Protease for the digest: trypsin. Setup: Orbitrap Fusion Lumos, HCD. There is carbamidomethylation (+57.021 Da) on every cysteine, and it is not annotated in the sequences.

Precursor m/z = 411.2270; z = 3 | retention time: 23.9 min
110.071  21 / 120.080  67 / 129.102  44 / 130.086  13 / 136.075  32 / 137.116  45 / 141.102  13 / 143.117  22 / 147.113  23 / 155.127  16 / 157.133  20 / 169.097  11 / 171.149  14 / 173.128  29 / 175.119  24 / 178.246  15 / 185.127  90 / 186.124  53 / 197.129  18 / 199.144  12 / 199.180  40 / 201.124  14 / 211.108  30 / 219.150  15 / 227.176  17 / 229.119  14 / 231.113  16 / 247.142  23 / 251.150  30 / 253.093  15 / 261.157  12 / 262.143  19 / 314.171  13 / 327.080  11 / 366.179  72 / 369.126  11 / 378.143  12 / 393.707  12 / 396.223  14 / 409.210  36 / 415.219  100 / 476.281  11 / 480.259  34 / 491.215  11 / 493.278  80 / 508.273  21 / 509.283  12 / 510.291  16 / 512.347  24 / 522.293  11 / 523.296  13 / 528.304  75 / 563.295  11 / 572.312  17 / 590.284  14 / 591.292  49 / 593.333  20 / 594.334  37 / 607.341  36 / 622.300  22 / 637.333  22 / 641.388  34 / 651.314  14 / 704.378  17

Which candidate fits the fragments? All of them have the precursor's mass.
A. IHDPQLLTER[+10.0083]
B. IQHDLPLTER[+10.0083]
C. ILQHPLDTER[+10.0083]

A (IHDPQLLTER[+10.0083]).

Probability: 0.99
Annotated peaks:
ion	m/z
y3	415.219
y1	185.127
y4	528.304
b3	366.179
b5	591.292
y5	641.388
b2	251.150
imm(H)	110.071
b6	704.378
y4-H2O	510.291
y2	314.171
a5	563.295